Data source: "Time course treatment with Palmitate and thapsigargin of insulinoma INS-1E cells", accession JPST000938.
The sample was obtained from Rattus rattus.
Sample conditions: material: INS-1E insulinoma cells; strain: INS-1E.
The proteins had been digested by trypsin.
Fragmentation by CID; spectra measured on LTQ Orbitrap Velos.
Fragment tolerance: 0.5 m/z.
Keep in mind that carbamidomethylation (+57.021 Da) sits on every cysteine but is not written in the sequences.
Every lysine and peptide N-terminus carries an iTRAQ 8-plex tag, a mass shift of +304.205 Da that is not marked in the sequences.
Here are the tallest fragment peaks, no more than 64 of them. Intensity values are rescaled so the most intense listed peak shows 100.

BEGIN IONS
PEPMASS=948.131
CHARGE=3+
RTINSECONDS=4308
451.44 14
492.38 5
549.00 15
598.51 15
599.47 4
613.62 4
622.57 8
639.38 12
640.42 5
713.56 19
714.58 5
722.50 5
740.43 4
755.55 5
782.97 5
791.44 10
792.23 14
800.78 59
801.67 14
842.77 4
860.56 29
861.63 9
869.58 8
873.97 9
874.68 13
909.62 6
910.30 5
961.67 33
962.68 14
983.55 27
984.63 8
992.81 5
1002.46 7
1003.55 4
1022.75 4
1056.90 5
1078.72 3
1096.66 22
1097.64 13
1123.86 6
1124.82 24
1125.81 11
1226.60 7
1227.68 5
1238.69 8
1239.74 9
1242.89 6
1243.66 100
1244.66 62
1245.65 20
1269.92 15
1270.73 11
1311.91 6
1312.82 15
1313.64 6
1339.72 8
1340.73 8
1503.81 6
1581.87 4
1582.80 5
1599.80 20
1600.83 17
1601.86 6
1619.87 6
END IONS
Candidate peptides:
* SAYENNLM(ox)PYTNYTFDFK (confident, 99%)
Calculated monoisotopic mass: 2841.3781 Da
Intensity explained: 70%
Cleavages seen: 14 of 17
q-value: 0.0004
Neutral mass: 2841.371 Da
Peak identities: {"b8": 1243.66, "b8 M+1": 1244.66, "y10++": 800.78, "y5": 961.67, "y4": 860.56, "b6": 983.55, "y6": 1124.82, "b7": 1096.66, "y10": 1599.80, "y3": 713.56, "y10 M+1": 1600.83, "y2": 598.51, "b7++": 549.00, "y5 M+1": 962.68, "y1": 451.44, "b7 M+1": 1097.64, "y6 M+1": 1125.81, "y4 M+1": 861.63, "y11++": 873.97, "b5": 869.58, "b6 M+1": 984.63, "b8++": 622.57, "y7": 1238.69, "b9": 1340.73, "y8": 1339.72, "b10": 1503.81, "y3 M+1": 714.58, "b4": 755.55, "y10-H2O": 1581.87, "y2 M+1": 599.47, "b7-H2O": 1078.72}